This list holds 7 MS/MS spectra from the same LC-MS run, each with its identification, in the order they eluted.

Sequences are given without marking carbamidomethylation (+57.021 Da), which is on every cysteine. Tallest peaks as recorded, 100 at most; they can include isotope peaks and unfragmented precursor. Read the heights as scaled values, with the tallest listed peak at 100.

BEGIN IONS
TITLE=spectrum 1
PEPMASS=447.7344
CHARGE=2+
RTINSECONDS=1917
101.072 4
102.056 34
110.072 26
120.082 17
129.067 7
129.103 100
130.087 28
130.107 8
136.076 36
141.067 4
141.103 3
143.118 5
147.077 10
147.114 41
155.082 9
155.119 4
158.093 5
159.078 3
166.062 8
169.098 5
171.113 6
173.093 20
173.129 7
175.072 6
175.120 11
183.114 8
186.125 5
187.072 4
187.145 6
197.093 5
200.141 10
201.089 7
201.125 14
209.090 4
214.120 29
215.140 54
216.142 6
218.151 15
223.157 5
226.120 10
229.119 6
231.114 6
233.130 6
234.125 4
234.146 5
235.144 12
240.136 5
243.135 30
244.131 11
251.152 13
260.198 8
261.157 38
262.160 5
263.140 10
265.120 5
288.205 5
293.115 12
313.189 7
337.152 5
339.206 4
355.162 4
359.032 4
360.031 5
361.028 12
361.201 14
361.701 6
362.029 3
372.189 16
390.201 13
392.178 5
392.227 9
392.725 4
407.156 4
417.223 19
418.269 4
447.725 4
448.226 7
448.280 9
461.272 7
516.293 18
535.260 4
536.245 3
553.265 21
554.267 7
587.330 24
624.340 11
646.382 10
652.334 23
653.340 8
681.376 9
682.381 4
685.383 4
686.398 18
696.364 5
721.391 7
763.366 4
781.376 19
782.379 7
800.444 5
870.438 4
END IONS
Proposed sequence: IEVYENK
Certainty: 99%
Modifications: none
Peak assignments: 129.10 [y1-H2O] | 215.14 [a2] | 147.11 [y1] | 261.16 [y2] | 136.08 [Imm-Y] | 102.06 [Imm-E] | 243.14 [b2] | 130.09 [y1-NH3] | 652.33 [y5] | 553.27 [y4] | 781.38 [y6] | 372.19 [y3-H2O] | 390.20 [y3] | 244.13 [y2-NH3] | 130.11 [y1-H2O+i] | 653.34 [y5+i] | 782.38 [y6+i] | 554.27 [y4+i] | 216.14 [a2+i] | 262.16 [y2+i] | 763.37 [y6-H2O] | 407.16 [YEN internal]

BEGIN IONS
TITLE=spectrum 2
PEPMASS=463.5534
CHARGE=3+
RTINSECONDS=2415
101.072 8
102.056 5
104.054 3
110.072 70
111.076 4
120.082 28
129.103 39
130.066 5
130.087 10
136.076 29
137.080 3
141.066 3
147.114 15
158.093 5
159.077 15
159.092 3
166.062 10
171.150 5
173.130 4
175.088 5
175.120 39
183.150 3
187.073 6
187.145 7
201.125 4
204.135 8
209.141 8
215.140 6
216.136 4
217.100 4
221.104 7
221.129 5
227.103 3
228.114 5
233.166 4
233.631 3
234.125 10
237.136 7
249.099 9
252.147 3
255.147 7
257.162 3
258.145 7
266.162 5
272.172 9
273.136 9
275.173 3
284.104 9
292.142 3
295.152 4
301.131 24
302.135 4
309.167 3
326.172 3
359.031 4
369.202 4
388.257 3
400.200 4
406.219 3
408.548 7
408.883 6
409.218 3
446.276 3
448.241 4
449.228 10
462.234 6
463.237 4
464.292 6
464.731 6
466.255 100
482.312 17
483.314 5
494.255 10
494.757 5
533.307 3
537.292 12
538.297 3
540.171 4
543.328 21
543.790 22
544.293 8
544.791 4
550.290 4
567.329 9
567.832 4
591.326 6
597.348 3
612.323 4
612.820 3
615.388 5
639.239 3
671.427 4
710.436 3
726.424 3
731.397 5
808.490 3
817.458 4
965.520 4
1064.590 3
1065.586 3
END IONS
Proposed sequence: (pyro)-QHMCVMHPLPR
Certainty: 99%
Modifications: cyclisation to pyroglutamate on the N-terminus
Peak assignments: 110.07 [Imm-H] | 175.12 [y1] | 482.31 [y4] | 272.17 [y2] | 249.10 [b2] | 101.07 [Imm-Q] | 221.10 [a2] | 255.15 [y2-NH3] | 158.09 [y1-NH3] | 483.31 [y4+i] | 540.17 [b4] | 111.08 [Imm-H+i] | 104.05 [Imm-M] | 639.24 [b5]

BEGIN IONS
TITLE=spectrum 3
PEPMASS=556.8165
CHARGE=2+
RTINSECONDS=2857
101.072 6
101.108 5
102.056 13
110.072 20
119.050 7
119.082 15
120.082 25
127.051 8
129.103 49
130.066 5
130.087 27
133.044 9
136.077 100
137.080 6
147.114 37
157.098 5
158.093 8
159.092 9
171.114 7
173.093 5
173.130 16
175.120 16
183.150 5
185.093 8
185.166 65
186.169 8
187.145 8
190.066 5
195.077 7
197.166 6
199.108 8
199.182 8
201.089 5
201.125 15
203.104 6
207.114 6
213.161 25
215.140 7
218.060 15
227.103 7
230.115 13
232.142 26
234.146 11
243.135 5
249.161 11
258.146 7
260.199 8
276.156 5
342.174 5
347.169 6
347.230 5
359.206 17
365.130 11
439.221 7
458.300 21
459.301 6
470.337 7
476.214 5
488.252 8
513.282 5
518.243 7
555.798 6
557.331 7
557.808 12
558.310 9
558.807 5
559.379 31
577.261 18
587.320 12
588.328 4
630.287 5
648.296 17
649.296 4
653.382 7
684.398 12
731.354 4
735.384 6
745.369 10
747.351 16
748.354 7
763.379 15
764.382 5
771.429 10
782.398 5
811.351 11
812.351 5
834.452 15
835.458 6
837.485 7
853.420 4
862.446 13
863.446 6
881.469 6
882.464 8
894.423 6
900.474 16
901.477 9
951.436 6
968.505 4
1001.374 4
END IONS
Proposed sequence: VIESPEPTIK
Certainty: 99%
Modifications: none
Peak assignments: 185.17 [a2] | 129.10 [y1-H2O] | 147.11 [y1] | 130.09 [y1-NH3] | 213.16 [b2] | 458.30 [y4] | 900.47 [y8] | 102.06 [Imm-E] | 684.40 [y6] | 771.43 [y7] | 901.48 [y8+i] | 882.46 [y8-H2O] | 260.20 [y2] | 186.17 [a2+i] | 459.30 [y4+i] | 101.11 [Imm-K]

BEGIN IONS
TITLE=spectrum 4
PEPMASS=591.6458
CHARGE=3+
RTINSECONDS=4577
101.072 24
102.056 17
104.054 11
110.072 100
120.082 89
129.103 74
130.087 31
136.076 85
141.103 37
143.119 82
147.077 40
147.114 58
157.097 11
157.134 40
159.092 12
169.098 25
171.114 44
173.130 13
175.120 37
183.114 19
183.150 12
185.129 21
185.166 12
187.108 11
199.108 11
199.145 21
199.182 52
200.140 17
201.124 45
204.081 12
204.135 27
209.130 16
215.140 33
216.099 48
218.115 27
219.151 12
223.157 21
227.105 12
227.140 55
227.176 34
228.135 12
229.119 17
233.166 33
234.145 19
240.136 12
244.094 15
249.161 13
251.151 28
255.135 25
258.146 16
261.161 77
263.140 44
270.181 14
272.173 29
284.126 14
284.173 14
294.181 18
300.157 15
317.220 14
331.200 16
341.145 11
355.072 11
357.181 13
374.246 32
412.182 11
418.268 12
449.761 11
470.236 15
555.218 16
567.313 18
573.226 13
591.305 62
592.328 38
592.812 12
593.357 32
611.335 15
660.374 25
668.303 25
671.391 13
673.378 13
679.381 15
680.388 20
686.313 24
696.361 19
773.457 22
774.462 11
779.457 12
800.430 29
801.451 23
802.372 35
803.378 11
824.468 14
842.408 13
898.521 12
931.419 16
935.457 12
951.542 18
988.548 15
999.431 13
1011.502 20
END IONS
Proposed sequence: SSHSSSLVSQLNQTLGK
Certainty: 99%
Modifications: none
Peak assignments: 110.07 [Imm-H] | 129.10 [y1-H2O] | 147.11 [y1] | 201.12 [y4-NH3(2+)] | 147.08 [a2] | 130.09 [y1-NH3] | 204.14 [y2] | 660.37 [y6] | 668.30 [b7-H2O] | 686.31 [b7] | 101.07 [Imm-Q] | 773.46 [y7] | 555.22 [b6-H2O] | 988.55 [y9] | 317.22 [y3] | 573.23 [b6] | 418.27 [y4] | 774.46 [y7+i] | 187.11 [y2-NH3]

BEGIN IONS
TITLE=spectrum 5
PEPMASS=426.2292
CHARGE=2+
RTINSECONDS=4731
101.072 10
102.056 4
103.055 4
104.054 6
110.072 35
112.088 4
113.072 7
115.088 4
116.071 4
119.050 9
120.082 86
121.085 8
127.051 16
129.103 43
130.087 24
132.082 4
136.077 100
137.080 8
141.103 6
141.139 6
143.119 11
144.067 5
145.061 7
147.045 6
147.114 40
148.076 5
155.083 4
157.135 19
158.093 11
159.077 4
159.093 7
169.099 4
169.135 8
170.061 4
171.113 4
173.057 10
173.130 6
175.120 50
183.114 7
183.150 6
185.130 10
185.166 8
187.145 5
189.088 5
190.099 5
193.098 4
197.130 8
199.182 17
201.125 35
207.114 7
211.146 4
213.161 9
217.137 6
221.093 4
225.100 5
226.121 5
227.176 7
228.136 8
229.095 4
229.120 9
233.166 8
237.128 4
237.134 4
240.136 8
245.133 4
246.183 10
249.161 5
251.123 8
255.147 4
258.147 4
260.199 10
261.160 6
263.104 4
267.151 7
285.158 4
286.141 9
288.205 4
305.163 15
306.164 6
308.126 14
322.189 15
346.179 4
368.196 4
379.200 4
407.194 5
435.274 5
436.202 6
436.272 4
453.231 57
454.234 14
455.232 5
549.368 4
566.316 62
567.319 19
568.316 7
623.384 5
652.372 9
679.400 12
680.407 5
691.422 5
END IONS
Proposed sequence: GDIIMFR
Certainty: 99%
Modifications: none
Peak assignments: 120.08 [Imm-F] | 566.32 [y4] | 453.23 [y3] | 175.12 [y1] | 567.32 [y4+i] | 322.19 [y2] | 305.16 [y2-NH3] | 454.23 [y3+i] | 679.40 [y5] | 158.09 [y1-NH3] | 173.06 [b2] | 286.14 [b3] | 121.09 [Imm-F+i] | 145.06 [a2] | 306.16 [y2-NH3+i] | 104.05 [Imm-M] | 436.20 [y3-NH3] | 680.41 [y5+i] | 258.15 [a3] | 112.09 [Imm-R-NH3]

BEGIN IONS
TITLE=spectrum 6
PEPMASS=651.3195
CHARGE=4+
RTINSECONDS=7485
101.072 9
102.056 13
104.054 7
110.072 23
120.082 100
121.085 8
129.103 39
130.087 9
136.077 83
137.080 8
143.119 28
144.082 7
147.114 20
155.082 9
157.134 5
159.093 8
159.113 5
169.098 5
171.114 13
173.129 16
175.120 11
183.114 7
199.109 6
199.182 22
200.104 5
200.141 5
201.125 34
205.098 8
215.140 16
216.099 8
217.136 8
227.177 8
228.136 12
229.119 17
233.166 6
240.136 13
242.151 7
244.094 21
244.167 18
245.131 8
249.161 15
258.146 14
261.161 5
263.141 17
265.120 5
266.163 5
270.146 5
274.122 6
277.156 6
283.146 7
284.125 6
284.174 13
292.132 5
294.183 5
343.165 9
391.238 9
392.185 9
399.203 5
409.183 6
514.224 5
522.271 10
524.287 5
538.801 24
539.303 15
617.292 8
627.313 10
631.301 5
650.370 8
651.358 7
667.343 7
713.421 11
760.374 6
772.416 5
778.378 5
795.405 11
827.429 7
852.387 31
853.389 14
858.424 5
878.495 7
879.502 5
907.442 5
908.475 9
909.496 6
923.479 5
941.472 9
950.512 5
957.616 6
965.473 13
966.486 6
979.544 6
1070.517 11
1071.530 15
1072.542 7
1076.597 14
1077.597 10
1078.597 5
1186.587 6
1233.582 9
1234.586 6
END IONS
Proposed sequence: VGDHITGGDIFGSIYENSLLDDHK
Certainty: 99%
Modifications: none
Peak assignments: 120.08 [Imm-F] | 136.08 [Imm-Y] | 129.10 [a2] | 852.39 [b9] | 110.07 [Imm-H] | 147.11 [y1] | 258.15 [GSI internal] | 853.39 [b9+i] | 102.06 [Imm-E] | 965.47 [b10] | 240.14 [GSI-H2O internal] | 284.17 [y2] | 1070.52 [y9] | 522.27 [b5] | 627.31 [y5] | 343.17 [GGDI internal] | 1233.58 [y10] | 130.09 [y1-NH3] | 941.47 [y8] | 121.09 [Imm-F+i] | 137.08 [Imm-Y+i] | 216.10 [TGG internal] | 617.29 [y10(2+)] | 205.10 [b4(2+)] | 827.43 [y7] | 274.12 [FGS-H2O internal] | 409.18 [b4] | 1234.59 [y10+i] | 266.16 [y2-H2O] | 200.10 [y3(2+)] | 514.22 [y4] | 292.13 [FGS internal] | 399.20 [y3]

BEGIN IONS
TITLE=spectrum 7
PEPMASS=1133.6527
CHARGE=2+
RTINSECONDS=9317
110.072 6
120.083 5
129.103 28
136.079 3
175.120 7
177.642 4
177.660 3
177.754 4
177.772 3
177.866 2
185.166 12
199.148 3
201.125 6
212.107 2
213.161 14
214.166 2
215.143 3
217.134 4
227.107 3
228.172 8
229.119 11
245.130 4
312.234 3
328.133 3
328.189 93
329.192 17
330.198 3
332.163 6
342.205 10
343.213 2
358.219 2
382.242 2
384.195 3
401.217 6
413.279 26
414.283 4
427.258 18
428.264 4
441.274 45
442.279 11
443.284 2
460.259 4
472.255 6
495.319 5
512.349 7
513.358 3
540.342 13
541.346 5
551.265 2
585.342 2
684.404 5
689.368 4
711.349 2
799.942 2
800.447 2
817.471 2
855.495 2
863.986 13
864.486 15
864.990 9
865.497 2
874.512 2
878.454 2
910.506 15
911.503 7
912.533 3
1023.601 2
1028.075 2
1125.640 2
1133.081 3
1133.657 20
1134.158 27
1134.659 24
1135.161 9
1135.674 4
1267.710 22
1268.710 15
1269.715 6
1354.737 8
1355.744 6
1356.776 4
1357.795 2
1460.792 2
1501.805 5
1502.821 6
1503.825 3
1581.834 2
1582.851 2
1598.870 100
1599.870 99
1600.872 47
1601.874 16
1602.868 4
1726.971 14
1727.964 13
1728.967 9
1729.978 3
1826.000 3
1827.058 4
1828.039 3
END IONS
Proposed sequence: VLDLVKPFSPFLPEVIAPER
Certainty: 99%
Modifications: none
Peak assignments: 1598.87 [y14] | 1599.87 [y14+i] | 328.19 [b3] | 1600.87 [y14+2i] | 441.27 [b4] | 1134.16 [prec(2+)+i] | 413.28 [a4] | 1134.66 [prec(2+)+2i] | 1267.71 [y11] | 1133.66 [prec(2+)] | 329.19 [b3+i] | 1601.87 [y14+3i] | 864.49 [y15(2+)+i] | 1268.71 [y11+i] | 910.51 [y8] | 213.16 [b2] | 1726.97 [y15] | 1727.96 [y15+i] | 540.34 [b5] | 863.99 [y15(2+)] | 185.17 [a2] | 229.12 [LD internal] | 442.28 [b4+i] | 342.21 [LDL internal] | 1135.16 [prec(2+)+3i] | 864.99 [y15(2+)+2i] | 1728.97 [y15+2i] | 1354.74 [y12] | 228.17 [VK internal] | 512.35 [a5] | 911.50 [y8+i] | 175.12 [y1] | 1355.74 [y12+i] | 201.13 [LD-CO internal] | 1269.72 [y11+2i] | 332.16 [PFS internal] | 1502.82 [y13+i] | 401.22 [y3] | 472.26 [y4] | 684.40 [y6] | 120.08 [Imm-F] | 1501.81 [y13] | 541.35 [b5+i] | 460.26 [KPFS internal] | 414.28 [a4+i] | 245.13 [PF internal] | 1356.78 [b12] | 217.13 [PF-CO internal] | 689.37 [PFSPFL internal] | 1729.98 [y15+3i] | 1503.83 [y13+2i] | 384.20 [y3-NH3] | 1826.00 [y16] | 330.20 [b3+2i] | 443.28 [b4+2i] | 799.94 [y14(2+)] | 1023.60 [y9] | 865.50 [y15(2+)+3i] | 1581.83 [y14-NH3] | 585.34 [y5] | 214.17 [b2+i] | 800.45 [y14(2+)+i]

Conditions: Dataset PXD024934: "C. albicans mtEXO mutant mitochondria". The origin of the sample is Candida albicans. Conditions of this sample: material: isolated mitochondria; extract: FASP trypsin digest. Proteolysis was carried out with trypsin. The mass spectrometer used was LTQ Orbitrap Elite, with HCD as the fragmentation method.